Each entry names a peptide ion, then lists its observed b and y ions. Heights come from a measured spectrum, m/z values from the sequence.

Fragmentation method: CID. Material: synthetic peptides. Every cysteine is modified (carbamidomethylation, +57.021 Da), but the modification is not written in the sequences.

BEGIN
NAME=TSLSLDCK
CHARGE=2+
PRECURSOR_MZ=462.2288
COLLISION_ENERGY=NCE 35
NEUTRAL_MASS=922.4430
   mass/charge           Int.     assignment
      822.4026          0.061            y7+
      777.3447          0.133            b7+
      735.3705          1.000            y6+
      622.2865          0.969            y5+
      617.3141          0.194            b6+
      535.2545          0.296            y4+
      502.2871          0.061            b5+
      422.1704          0.296            y3+
      411.7049          0.031           y7++
      389.2031          0.245            b4+
      368.1889          0.235           y6++
      311.6469          0.020           y5++
      307.1435          0.306            y2+
      302.1711          0.082            b3+
      189.0870          0.306            b2+
      147.1128          0.061            y1+
END

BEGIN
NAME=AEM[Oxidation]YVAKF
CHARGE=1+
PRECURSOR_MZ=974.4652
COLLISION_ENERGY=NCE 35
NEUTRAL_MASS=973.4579
   mass/charge           Int.     assignment
      903.4280          0.011            y7+
      809.3862          0.473            b7+
      774.3855          0.473            y6+
      681.2913          1.000            b6+
      627.3501          0.140            y5+
      610.2542          0.893            b5+
      511.1857          0.333            b4+
      464.2867          0.151            y4+
      365.2183          0.129            y3+
      348.1224          0.161            b3+
      294.1812          0.043            y2+
END

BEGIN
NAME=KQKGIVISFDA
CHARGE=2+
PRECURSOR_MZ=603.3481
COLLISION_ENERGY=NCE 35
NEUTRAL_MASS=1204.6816
   mass/charge           Int.     assignment
     1077.5939          0.070           y10+
     1001.6143          0.050            b9+
      949.5353          0.060            y9+
      854.5458          0.110            b8+
      821.4404          0.020            y8+
      767.5138          0.480            b7+
      764.4189          0.010            y7+
      654.4297          0.220            b6+
      651.3348          0.080            y6+
      558.8242          1.000          b10++
      555.3613          0.170            b5+
      552.2664          0.110            y5+
      539.3006          0.020          y10++
      501.3108          0.100           b9++
      442.2773          0.050            b4+
      439.1823          0.090            y4+
      427.7766          0.040           b8++
      385.2558          0.040            b3+
      384.2605          0.030           b7++
      352.1503          0.060            y3+
      257.1608          0.020            b2+
      205.0819          0.060            y2+
END